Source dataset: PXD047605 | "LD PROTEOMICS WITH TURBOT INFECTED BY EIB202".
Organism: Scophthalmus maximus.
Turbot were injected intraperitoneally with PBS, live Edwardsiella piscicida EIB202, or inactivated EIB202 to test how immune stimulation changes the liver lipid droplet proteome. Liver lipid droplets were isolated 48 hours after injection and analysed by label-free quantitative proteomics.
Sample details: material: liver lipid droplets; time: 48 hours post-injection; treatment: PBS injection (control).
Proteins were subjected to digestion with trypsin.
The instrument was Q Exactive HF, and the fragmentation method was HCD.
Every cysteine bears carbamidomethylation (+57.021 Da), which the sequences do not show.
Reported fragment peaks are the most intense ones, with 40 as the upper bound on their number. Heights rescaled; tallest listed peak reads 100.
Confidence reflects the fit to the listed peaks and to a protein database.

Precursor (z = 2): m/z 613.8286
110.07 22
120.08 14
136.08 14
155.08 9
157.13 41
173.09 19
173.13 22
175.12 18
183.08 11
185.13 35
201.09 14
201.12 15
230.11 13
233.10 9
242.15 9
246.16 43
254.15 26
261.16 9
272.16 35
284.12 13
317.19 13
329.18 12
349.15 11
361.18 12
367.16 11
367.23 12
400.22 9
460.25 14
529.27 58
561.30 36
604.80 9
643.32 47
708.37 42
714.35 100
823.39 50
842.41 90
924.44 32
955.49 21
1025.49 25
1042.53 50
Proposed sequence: ALSLQANPDAAR - 0.99
Monoisotopic mass: 1225.6415 Da
Precursor mass error: +0.9 ppm
Matched intensity: 66%
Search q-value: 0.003
Neutral mass: 1225.643 Da
Termini: one end was not made by the enzyme
Order taken from the database: A1-L2, P8-D9
Annotated peaks:
| m/z | ion |
|---|---|
| 157.13 | a2 |
| 173.13 | internal LS-CO |
| 175.12 | y1 |
| 185.13 | b2 |
| 201.12 | internal LS |
| 242.15 | internal LQ |
| 246.16 | y2 |
| 254.15 | b3-H2O |
| 272.16 | b3 |
| 284.12 | internal PDA |
| 317.19 | y3 |
| 329.18 | internal SLQ |
| 367.23 | b4-H2O |
| 400.22 | internal SLQA |
| 529.27 | y5 |
| 643.32 | y6 |
| 714.35 | y7 |
| 842.41 | y8 |
| 955.49 | y9 |
| 1025.49 | y10-NH3 |
| 1042.53 | y10 |